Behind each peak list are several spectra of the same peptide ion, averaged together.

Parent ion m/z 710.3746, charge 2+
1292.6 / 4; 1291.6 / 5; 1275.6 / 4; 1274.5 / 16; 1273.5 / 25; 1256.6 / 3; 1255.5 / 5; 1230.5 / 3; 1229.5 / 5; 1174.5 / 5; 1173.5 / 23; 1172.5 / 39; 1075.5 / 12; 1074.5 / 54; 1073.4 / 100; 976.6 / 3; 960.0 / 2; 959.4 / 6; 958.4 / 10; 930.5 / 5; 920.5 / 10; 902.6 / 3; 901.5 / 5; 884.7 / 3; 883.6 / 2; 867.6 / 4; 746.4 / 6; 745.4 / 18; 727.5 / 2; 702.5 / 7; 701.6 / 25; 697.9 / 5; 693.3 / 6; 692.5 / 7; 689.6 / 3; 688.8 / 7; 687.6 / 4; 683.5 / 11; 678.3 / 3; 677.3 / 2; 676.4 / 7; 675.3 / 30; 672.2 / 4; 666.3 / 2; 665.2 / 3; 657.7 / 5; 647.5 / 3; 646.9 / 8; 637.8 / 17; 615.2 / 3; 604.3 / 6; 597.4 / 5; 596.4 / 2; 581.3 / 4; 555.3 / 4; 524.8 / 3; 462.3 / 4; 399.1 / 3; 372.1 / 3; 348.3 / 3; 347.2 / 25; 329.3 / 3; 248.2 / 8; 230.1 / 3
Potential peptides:
* Q[Gln->pyro-Glu]FLFRPWDVTK (prob. 99%)
Elemental formula: C70H98N16O16; Intensity explained: 72%; Bond coverage: 8 of 10; Species: Rattus norvegicus
Marked peaks:
1292.6 / 4 "y10-NH3 iso1"; 1291.6 / 5 "y10-NH3"; 1275.6 / 4 "unassigned"; 1274.5 / 16 "b10 iso1"; 1273.5 / 25 "b10"; 1256.6 / 3 "unassigned"; 1255.5 / 5 "b10-H2O"; 1230.5 / 3 "unassigned"; 1229.5 / 5 "unassigned"; 1174.5 / 5 "unassigned"; 1173.5 / 23 "b9 iso1"; 1172.5 / 39 "b9"; 1075.5 / 12 "unassigned"; 1074.5 / 54 "b8 iso1"; 1073.4 / 100 "b8"; 976.6 / 3 "unassigned"; 960.0 / 2 "unassigned"; 959.4 / 6 "b7 iso1"; 958.4 / 10 "b7"; 930.5 / 5 "unassigned"; 920.5 / 10 "unassigned"; 902.6 / 3 "y7 iso1"; 901.5 / 5 "y7"; 884.7 / 3 "unassigned"; 883.6 / 2 "unassigned"; 867.6 / 4 "unassigned"; 746.4 / 6 "y6 iso1"; 745.4 / 18 "y6"; 727.5 / 2 "unassigned"; 702.5 / 7 "unassigned"; 701.6 / 25 "precursor-H2O++"; 697.9 / 5 "unassigned"; 693.3 / 6 "unassigned"; 692.5 / 7 "unassigned"; 689.6 / 3 "unassigned"; 688.8 / 7 "unassigned"; 687.6 / 4 "unassigned"; 683.5 / 11 "unassigned"; 678.3 / 3 "unassigned"; 677.3 / 2 "unassigned"; 676.4 / 7 "b5 iso1"; 675.3 / 30 "b5"; 672.2 / 4 "unassigned"; 666.3 / 2 "unassigned"; 665.2 / 3 "unassigned"; 657.7 / 5 "unassigned"; 647.5 / 3 "unassigned"; 646.9 / 8 "unassigned"; 637.8 / 17 "b10++"; 615.2 / 3 "unassigned"; 604.3 / 6 "unassigned"; 597.4 / 5 "unassigned"; 596.4 / 2 "unassigned"; 581.3 / 4 "y9++"; 555.3 / 4 "unassigned"; 524.8 / 3 "y8++"; 462.3 / 4 "y4"; 399.1 / 3 "unassigned"; 372.1 / 3 "b3"; 348.3 / 3 "unassigned"; 347.2 / 25 "y3"; 329.3 / 3 "unassigned"; 248.2 / 8 "y2"; 230.1 / 3 "y2-H2O"

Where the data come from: Sample: Rattus norvegicus. Precursor fragmentation: CID. Fragment masses are of low resolution, good to about 0.5 m/z.